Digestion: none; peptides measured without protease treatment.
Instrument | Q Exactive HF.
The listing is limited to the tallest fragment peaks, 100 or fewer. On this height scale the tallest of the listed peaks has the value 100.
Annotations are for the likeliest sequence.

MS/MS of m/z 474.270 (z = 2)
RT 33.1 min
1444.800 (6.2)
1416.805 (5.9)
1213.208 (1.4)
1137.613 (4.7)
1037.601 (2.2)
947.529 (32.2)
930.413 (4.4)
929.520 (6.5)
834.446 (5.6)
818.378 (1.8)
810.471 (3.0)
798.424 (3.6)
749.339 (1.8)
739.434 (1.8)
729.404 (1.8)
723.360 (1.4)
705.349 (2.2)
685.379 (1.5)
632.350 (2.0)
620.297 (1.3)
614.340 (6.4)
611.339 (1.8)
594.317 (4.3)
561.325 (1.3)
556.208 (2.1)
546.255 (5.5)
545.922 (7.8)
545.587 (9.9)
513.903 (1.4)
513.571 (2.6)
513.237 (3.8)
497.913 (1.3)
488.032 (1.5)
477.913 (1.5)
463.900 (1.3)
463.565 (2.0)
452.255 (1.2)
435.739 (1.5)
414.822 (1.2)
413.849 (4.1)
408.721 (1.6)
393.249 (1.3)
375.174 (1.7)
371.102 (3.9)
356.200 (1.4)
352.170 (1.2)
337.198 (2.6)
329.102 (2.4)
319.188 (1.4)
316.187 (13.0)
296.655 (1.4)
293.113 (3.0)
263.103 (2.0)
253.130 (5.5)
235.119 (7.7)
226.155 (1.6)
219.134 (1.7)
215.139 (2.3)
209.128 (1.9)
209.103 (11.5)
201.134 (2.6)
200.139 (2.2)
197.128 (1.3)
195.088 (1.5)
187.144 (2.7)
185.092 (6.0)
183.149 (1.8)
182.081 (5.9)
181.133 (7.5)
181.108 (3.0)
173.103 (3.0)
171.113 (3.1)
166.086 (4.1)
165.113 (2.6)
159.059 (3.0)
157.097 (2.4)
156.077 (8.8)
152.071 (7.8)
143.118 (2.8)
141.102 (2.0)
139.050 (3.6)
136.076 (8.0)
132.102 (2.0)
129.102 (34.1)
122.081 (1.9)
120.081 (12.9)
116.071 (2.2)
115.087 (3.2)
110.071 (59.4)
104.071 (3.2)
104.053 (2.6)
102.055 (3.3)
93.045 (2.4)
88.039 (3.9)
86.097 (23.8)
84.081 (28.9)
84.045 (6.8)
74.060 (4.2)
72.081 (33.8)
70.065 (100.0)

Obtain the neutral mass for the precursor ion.
The neutral mass is 946.525 Da, from (m/z − 1.00728) × 2.

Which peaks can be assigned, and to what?
70.065	immonium P
110.071	immonium H
947.529	precursor
84.081	immonium K-17
86.097	immonium L/I
316.187	y3
209.103	b2
614.340	b6-18
74.060	immonium T
798.424	b8-18
810.471	y8
181.108	a2
337.198	b3
132.102	y1
632.350	b6
729.404	b7
611.339	y6
739.434	y7
219.134	y2
408.721	b8^2
356.200	b7-18^2
319.188	b3-18

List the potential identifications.
HAKPPTPSL
Confidence: 99%